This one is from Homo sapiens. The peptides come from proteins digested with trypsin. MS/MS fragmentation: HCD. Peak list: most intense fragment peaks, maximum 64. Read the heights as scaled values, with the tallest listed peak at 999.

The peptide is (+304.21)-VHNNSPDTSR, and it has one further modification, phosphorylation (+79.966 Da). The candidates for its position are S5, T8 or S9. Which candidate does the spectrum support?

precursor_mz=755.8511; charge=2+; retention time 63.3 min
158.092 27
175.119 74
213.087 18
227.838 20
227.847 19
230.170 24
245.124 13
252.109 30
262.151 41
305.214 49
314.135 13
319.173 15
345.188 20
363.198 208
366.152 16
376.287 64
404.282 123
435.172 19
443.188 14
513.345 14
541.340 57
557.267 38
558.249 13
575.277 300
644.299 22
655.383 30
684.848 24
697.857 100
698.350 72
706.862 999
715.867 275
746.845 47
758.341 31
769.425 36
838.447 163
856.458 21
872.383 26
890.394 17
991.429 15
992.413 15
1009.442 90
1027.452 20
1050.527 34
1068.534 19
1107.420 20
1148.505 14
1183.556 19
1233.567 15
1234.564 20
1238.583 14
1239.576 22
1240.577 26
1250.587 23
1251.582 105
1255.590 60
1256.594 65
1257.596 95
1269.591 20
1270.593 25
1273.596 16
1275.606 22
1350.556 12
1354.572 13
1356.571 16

The residue carrying it is S5: (+304.21)-VHNNS(+79.97)PDTSR. The observation of y3 at 363.198, y5 at 575.277 and b7 at 1148.505 is consistent with S5 and inconsistent with T8. For y2 at 262.151, y3 at 363.198 and y5 at 575.277, S5 gives a match and placement on S9 gives none.

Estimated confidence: firm, 99%
Peaks accounted for: 158.092: y1-NH3, 175.119: y1, 213.087: internal PD, 245.124: y2-NH3, 252.109: internal HN, 262.151: y2, 305.214: tag ion, 314.135: internal PDT, 345.188: y3-H2O, 363.198: y3, 366.152: internal HNN, 376.287: a1, 404.282: b1, 513.345: a2, 541.340: b2, 557.267: y5-H2O, 558.249: y5-NH3, 575.277: y5, 644.299: y6-H3PO4, 655.383: b3, 706.862: parent-H3PO4^2+, 746.845: parent-H2O^2+, 758.341: y7-H3PO4, 769.425: b4, 838.447: b5-H3PO4, 872.383: y8-H3PO4, 1009.442: y9-H3PO4, 1050.527: b7-H3PO4, 1107.420: y9, 1148.505: b7